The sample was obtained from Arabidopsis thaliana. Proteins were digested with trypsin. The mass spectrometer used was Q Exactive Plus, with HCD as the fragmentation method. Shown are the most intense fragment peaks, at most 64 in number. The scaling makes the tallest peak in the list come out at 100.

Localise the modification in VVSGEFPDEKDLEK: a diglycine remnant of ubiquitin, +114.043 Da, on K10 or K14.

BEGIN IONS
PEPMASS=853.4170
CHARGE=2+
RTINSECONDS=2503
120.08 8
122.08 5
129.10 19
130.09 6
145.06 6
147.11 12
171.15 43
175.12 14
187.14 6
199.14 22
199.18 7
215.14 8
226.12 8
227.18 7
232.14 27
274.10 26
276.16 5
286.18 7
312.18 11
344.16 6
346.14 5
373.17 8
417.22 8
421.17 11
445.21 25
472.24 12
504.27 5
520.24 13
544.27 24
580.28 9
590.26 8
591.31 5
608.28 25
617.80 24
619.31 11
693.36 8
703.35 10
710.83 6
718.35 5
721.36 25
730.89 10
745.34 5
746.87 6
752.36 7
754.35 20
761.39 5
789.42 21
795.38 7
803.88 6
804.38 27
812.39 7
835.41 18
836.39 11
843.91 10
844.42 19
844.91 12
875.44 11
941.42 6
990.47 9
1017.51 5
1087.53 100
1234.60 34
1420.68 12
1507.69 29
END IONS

y1 at 147.11, y2 at 276.16 and y4 at 504.27 can be explained by K10 but not by K14. Result: site K10, VVSGEFPDEK[GG]DLEK.

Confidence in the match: 99%
Annotation:
- 1087.53: y8
- 171.15: a2
- 1234.60: y9
- 1507.69: y12
- 274.10: internal-SGE
- 544.27: y8^2
- 617.80: y9^2
- 199.14: b2
- 754.35: y12^2
- 129.10: y1-H2O
- 844.42: parent-H2O^2
- 472.24: b5
- 147.11: y1
- 844.91: parent-NH3^2
- 1420.68: y11
- 421.17: internal-SGEF
- 619.31: b6
- 875.44: y6
- 990.47: y7
- 120.08: F immonium
- 373.17: internal-VSGE
- 286.18: b3
- 145.06: internal-SG
- 130.09: y1-NH3
- 710.83: y11^2
- 803.88: y13^2
- 745.34: y12-H2O^2
- 504.27: y4
- 591.31: a6
- 276.16: y2